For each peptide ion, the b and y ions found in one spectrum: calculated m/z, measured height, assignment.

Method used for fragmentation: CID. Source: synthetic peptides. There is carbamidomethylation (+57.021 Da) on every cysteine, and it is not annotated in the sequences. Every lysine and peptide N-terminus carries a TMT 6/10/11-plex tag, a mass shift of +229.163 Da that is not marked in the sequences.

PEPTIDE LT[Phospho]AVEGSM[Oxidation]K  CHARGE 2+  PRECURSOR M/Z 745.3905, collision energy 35
343.254 11 b1
376.276 10 y1
398.707 1 y5^2
523.311 4 y2
524.268 25 b2
595.305 9 b3
610.343 5 y3
667.365 37 y4
694.374 38 b4
796.407 40 y5
823.416 28 b5
880.438 3 b6
895.476 26 y6
966.513 100 y7
967.470 39 b7
1114.505 3 b8
1147.527 3 y8

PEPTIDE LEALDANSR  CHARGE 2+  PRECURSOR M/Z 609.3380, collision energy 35
262.151 1 y2
343.254 9 b1
447.231 93 y4
472.297 16 b2
543.334 8 b3
562.258 4 y5
656.418 9 b4
675.342 3 y6
746.379 13 y7
771.445 100 b5
842.482 7 b6
875.422 15 y8
956.525 7 b7
1043.557 5 b8

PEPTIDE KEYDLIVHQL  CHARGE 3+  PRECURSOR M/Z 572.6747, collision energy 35
260.160 4 y2
358.739 4 b2^2
361.732 2 y6^2
397.219 6 y3
440.271 1 b3^2
496.288 1 y4
497.784 17 b4^2
554.326 14 b5^2
610.868 43 b6^2
660.402 100 b7^2
716.471 2 b2
722.456 4 y6
728.932 56 b8^2
1319.797 5 b7

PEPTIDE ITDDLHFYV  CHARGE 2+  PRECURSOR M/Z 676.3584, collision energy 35
283.142 4 y4^2
343.254 3 b1
428.218 2 y3
444.302 1 b2
462.753 93 b6^2
536.287 100 b7^2
559.329 13 b3
565.277 3 y4
617.819 75 b8^2
678.361 4 y5
787.440 33 b5
793.388 3 y6
924.499 16 b6
1071.567 2 b7

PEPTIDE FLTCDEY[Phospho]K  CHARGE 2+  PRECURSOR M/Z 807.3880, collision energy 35
376.276 16 y1
377.239 36 b1
490.323 31 b2
591.370 22 b3
619.305 21 y2
748.348 16 y3
751.401 12 b4
863.375 16 y4
866.428 100 b5
995.471 20 b6
1023.406 9 y5
1124.453 42 y6
1237.537 27 y7
1238.500 17 b7

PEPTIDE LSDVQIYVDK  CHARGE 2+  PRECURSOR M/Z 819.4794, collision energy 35
343.254 11 b1
376.276 74 y1
430.286 8 b2
491.303 18 y2
545.313 100 b3
590.371 16 y3
644.382 22 b4
753.434 45 y4
772.440 42 b5
866.518 21 y5
885.524 38 b6
994.577 20 y6
1048.588 23 b7
1093.646 67 y7
1147.656 17 b8
1208.672 9 y8
1262.683 68 b9
1295.704 24 y9

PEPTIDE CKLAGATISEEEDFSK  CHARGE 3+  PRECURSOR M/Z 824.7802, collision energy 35
374.233 5 b2^2
376.276 19 y1
390.201 1 b1
430.775 5 b3^2
463.308 31 y2
466.294 14 b4^2
492.248 3 y6^2
494.804 15 b5^2
530.323 23 b6^2
556.769 1 y7^2
580.847 64 b7^2
600.285 2 y8^2
610.376 48 y3
637.389 40 b8^2
680.905 45 b9^2
707.351 2 y10^2
725.403 33 y4
742.870 7 y11^2
745.426 50 b10^2
747.459 6 b2
771.380 6 y12^2
806.899 15 y13^2
809.947 58 b11^2
854.446 26 y5
860.543 9 b3
874.469 35 b12^2
931.580 100 b4
983.488 28 y6
988.601 5 b5
1005.516 31 b14^2
1042.070 5 y15^2
1049.032 12 b15^2
1059.639 6 b6
1112.531 15 y7
1160.686 10 b7
1199.563 36 y8
1273.770 10 b8
1312.647 5 y9
1360.802 1 b9
1413.695 3 y10
1484.732 2 y11
1489.845 5 b10
1541.753 3 y12

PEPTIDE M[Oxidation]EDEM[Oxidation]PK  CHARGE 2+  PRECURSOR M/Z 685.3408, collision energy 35
376.276 1 y1
377.206 2 b1
473.328 9 y2
497.242 3 y6^2
506.248 3 b2
620.364 7 y3
621.275 100 b3
749.406 12 y4
750.318 7 b4
864.433 4 y5
897.353 4 b5
993.476 1 y6
994.406 2 b6

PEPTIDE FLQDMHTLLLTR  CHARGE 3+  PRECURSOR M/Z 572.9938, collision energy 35
175.119 1 y1
276.167 3 y2
377.239 3 b1
389.251 11 y3
427.266 25 y7^2
490.323 4 b2
492.787 100 y8^2
501.257 37 b6^2
502.335 23 y4
550.300 3 y9^2
551.781 21 b7^2
608.323 5 b8^2
615.419 26 y5
618.381 2 b3
664.865 14 b9^2
670.871 1 y11^2
716.466 52 y6
721.407 5 b10^2
733.408 100 b4
771.931 3 b11^2
853.525 7 y7
864.449 24 b5

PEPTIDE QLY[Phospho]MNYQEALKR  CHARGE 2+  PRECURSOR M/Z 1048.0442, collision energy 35
358.229 43 b1
471.313 42 b2
487.303 3 y6^2
532.377 28 y2
625.856 4 y8^2
645.461 18 y3
691.377 4 y9^2
714.343 26 b3
716.498 100 y4
812.891 11 y10^2
845.383 71 b4
869.433 24 y11^2
959.426 54 b5
960.988 82 b11^2
973.599 52 y6
1122.489 24 b6
1136.662 31 y7
1250.548 51 b7
1379.590 41 b8
1381.746 42 y9
1450.628 19 b9
1563.712 22 b10
1624.776 12 y10
1737.860 20 y11
1920.969 27 b11